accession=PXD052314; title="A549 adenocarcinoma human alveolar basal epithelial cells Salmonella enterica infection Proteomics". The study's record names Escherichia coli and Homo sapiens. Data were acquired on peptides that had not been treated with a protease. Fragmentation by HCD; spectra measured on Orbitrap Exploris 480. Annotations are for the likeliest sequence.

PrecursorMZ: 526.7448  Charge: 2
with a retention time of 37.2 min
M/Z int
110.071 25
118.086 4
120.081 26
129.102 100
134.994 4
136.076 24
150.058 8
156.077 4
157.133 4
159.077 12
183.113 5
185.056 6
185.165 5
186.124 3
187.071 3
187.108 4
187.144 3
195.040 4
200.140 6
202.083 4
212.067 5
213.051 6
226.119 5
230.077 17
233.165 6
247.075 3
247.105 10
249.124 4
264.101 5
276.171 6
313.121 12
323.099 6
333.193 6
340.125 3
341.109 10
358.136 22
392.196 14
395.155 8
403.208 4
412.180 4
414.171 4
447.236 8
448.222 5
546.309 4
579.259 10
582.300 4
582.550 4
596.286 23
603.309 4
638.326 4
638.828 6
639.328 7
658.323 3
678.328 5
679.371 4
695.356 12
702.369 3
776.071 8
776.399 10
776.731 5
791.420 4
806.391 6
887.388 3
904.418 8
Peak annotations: y1 +M (150.06) | y2 +N (264.10) | y3 +K (392.20) | y5 +GF (596.29) | y6 +V (695.36) | b2 +DN (230.08) | b3 +Q (358.14) | y2-NH3 (247.08) | y5-NH3 (579.26) | y6-NH3 (678.33) | y7-NH3 (806.39) | b2-H2O (212.07) | b2-NH3 (213.05) | b3-H2O (340.13) | b3-NH3 (341.11) | a2 (202.08) | int. GFK (333.19) | int. GFKN (447.24) | F immonium (120.08)
Potential peptides: {"DNQVGFKNM": 0.99}
PTMs: none
Formula: C44H69N13O15S
Monoisotopic mass: 1051.4757 Da
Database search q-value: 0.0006
Protein: Proteasome subunit beta type-1 (PSMB1, P20618)
Residues: 178-186
Species: Homo sapiens
Stretches of unproven order: D1-N2, G5-F6